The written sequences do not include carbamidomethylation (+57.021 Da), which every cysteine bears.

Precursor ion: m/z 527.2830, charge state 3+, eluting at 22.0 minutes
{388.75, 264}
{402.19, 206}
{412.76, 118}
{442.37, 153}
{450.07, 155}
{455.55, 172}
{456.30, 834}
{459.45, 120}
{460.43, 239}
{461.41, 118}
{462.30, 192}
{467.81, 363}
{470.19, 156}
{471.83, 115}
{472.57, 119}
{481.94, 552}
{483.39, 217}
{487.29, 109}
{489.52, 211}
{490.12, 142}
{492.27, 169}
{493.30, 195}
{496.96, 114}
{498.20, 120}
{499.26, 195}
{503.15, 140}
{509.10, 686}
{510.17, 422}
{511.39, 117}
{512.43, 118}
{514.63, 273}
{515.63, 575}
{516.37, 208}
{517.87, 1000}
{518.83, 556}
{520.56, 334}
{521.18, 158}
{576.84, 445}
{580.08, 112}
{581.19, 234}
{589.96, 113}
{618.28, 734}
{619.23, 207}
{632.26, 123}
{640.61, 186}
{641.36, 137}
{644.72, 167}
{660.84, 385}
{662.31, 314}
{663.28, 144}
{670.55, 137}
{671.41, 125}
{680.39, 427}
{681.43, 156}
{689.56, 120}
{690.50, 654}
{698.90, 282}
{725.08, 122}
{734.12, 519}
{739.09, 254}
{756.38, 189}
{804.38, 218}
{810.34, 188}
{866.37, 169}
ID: LSVKPHNWSEGAVR 99%
Modified residues: none | Molecular formula: C70H110N22O20 | Calculated mass: 1578.8267 Da | Precursor error: +0.3 ppm | Backbone bonds with an ion: 7 of 13 | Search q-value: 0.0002 | Source protein: Uncharacterized protein (CHLRE_01g022750v5, A0A2K3E663) | Residues: 570-583 | Taxon: Chlamydomonas reinhardtii
Marked peaks: 402.19 y4 | 618.28 y6 | 804.38 y7 | 576.84 y10(2+) | 690.50 y12(2+) | 734.12 y13(2+) | 662.31 b6 | 388.75 b7(2+) | 481.94 b8(2+) | 589.96 b10(2+) | 619.23 y6 M+1 | 663.28 b6 M+1

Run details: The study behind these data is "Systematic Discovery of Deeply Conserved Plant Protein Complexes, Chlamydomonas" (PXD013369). Taxon: Chlamydomonas reinhardtii. Conditions of this sample: run type: fraction series; material: whole cells; fraction: 50. The proteins were cleaved with trypsin. The experiment used CID for fragmentation. The fragment scans are low resolution (about ±0.5 m/z).